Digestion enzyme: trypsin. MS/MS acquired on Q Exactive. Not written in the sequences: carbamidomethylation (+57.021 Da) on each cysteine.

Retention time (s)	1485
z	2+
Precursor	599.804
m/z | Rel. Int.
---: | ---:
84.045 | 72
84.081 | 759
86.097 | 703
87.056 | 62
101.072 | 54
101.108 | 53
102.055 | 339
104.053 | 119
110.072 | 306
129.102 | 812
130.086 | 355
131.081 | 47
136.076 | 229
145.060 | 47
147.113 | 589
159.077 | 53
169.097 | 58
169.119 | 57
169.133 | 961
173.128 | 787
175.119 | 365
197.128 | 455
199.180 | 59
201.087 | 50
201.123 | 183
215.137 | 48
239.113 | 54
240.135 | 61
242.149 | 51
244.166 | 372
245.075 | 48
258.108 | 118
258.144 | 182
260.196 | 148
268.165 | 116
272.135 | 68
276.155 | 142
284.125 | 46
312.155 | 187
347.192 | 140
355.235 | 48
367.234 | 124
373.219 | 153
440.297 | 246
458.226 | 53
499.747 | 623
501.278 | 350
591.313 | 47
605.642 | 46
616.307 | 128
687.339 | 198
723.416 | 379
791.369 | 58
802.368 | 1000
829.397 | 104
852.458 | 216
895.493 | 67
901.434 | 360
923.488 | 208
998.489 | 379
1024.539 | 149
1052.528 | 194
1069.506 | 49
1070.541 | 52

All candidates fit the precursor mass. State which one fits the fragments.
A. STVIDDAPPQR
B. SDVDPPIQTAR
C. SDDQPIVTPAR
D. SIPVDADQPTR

Result: D, SIPVDADQPTR. Matching the b and y ions to the spectrum gives 1 for A, 1 for B, 1 for C and 10 for D.

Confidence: 0.90
Identified fragments: 802.368 -> y7 | 173.128 -> a2 | 86.097 -> Imm-L/I | 499.747 -> y9^2+ | 998.489 -> y9 | 175.119 -> y1 | 901.434 -> y8 | 501.278 -> y4 | 687.339 -> y6 | 312.155 -> internal-PVD | 201.123 -> b2 | 373.219 -> y3 | 616.307 -> y5 | 84.045 -> Imm-Q-17 | 101.072 -> Imm-Q